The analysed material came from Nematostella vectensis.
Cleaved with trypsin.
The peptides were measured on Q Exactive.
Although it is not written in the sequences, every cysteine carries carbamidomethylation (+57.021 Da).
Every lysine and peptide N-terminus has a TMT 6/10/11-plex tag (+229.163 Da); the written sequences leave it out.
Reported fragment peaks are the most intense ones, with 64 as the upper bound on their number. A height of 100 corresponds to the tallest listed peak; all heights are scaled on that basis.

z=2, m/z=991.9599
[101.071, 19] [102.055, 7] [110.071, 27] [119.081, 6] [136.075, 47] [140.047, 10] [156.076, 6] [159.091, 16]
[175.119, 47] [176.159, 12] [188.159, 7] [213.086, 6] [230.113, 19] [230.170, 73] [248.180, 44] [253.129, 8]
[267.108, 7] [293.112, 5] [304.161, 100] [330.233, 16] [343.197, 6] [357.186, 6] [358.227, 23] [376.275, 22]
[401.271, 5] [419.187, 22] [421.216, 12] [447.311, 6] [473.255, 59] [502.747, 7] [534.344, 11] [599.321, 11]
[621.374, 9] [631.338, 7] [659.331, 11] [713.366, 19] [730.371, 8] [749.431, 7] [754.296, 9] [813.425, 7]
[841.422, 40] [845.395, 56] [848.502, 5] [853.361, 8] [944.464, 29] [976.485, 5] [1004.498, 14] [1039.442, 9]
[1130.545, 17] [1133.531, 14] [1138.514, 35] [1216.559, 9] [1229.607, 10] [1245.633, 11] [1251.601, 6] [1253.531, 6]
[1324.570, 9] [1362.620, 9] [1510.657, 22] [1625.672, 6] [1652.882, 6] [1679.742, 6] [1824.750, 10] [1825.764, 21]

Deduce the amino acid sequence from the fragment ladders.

For the precursor at m/z 991.9599 in charge state 2+, the neutral mass is 1981.905 Da.

Here is the y series, read from the C-terminus and starting from water plus a proton (19.018):
y1 175.119: +156.101 = R
y2 304.161: +129.042 = E
y3 419.187: +115.026 = D
y? 754.296: +335.109 = a gap, not read here
y? 853.361: +99.065 = V
y? 1039.442: +186.081 = W
y? 1138.514: +99.072 = V
y? 1253.531: +115.017 = D
y? 1324.570: +71.039 = A
y? 1510.657: +186.087 = W
y? 1625.672: +115.015 = D
Step from the last y ion to MH+: 357.24 = Q with the terminal +229.16

b ladder from the N-terminus, baseline proton = 1.007:
b1 358.227: +357.220 = Q with the terminal +229.16
b2 473.255: +115.028 = D
b3 659.331: +186.076 = W
b4 730.371: +71.040 = A
b5 845.395: +115.024 = D
b6 944.464: +99.069 = V
b7 1130.545: +186.081 = W
b8 1229.607: +99.062 = V
b? 1679.742: +450.135 = a gap, not read here
How far from the last b ion to MH+ minus water? 285.16 = tentatively E + R, or V + W, order unknown

Sequence with mass gaps: QDWADVWV{335.109}DER.

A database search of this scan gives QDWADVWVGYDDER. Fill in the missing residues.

335.109: GYD, 335.112 by calculation
Calculated mass 1981.901 Da; observed 1981.905 Da.

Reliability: very strong
Identified fragments: 101.071 -> Imm-Q, 102.055 -> Imm-E, 136.075 -> Imm-Y, 159.091 -> Imm-W, 175.119 -> y1, 230.170 -> cleaved tag, 304.161 -> y2, 330.233 -> a1, 358.227 -> b1, 419.187 -> y3, 473.255 -> b2, 631.338 -> a3, 659.331 -> b3, 730.371 -> b4, 754.296 -> y6, 845.395 -> b5, 853.361 -> y7, 944.464 -> b6, 1039.442 -> y8, 1130.545 -> b7, 1138.514 -> y9, 1229.607 -> b8, 1253.531 -> y10, 1324.570 -> y11, 1510.657 -> y12, 1625.672 -> y13, 1679.742 -> b12